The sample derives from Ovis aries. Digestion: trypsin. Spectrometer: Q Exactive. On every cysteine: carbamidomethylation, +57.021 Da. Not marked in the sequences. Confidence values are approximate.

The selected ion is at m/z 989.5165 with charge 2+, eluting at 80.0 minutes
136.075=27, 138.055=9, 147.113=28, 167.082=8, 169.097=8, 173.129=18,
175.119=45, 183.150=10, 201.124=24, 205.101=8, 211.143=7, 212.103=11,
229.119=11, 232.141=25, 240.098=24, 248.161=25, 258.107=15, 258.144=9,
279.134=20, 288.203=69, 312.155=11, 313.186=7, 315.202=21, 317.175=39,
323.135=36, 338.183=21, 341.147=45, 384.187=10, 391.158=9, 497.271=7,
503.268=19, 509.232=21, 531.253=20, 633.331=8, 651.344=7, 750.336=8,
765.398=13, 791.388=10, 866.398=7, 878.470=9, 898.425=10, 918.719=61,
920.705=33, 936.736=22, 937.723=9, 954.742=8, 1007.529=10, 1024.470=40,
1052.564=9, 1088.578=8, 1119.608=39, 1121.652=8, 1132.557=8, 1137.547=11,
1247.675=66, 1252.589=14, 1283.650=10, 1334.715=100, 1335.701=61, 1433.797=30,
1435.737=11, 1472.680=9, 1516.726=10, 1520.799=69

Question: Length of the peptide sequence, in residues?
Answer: The peptide is 18 residues long.

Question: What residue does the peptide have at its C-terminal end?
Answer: Arginine, R.

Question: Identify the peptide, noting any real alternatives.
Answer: EQTVSVSGALQINTFDLR 99%

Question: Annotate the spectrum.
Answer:
* 175.119 = y1+
* 288.203 = y2+
* 651.344 = y5+
* 765.398 = y6+
* 878.470 = y7+
* 1119.608 = y9+
* 1247.675 = y11+
* 1334.715 = y12+
* 1433.797 = y13+
* 1520.799 = y14+
* 258.107 = b2+
* 633.331 = y5-H2O+
* 240.098 = b2-H2O+
* 341.147 = b3-H2O+
* 313.186 = ALQ internal

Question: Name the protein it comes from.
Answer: Lysosomal associated membrane protein 2 (LAMP2, A0AC11CDY9), residues 418 to 435; the same sequence is also encoded elsewhere (other genes: 1).